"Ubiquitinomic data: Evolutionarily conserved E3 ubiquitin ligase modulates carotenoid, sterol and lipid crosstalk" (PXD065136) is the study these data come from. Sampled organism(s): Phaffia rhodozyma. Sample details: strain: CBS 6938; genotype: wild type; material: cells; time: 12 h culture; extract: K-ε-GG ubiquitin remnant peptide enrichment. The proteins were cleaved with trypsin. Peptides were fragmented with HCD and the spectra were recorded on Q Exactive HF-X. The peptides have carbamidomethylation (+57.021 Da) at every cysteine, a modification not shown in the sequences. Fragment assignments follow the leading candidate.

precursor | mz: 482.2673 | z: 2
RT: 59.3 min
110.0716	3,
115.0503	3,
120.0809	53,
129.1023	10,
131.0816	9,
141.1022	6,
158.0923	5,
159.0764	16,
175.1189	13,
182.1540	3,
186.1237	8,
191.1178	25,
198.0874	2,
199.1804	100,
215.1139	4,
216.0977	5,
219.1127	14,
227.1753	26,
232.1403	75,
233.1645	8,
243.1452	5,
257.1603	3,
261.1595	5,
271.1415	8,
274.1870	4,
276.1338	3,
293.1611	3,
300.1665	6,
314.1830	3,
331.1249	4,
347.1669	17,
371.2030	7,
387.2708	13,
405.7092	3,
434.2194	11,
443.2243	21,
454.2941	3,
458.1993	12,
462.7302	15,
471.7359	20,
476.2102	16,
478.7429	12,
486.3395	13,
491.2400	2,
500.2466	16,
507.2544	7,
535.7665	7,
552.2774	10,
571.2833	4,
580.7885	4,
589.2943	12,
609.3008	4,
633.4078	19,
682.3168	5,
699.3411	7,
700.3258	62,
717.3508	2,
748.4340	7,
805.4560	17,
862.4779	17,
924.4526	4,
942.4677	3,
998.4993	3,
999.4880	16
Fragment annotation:
mz,ion
175.1189,y1 +R
274.1870,y2 +V
387.2708,y3 +L
486.3395,y4 +V
633.4078,y5 +F
748.4340,y6 +D
805.4560,y7 +G
862.4779,y8 +G
159.0764,b2 +TG
216.0977,b3 +G
331.1249,b4 +D
158.0923,y1-NH3
257.1603,y2-NH3
198.0874,b3-H2O
131.0816,a2
120.0809,imm(F)
Top hit: TGGDFVLVR, probability 99%
Chemical formula: C43H70N12O13
Monoisotopic mass: 962.5185 Da
Mass error: +1.6 ppm
Cleavages seen: 8 of 8
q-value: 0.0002
Order taken from the database: none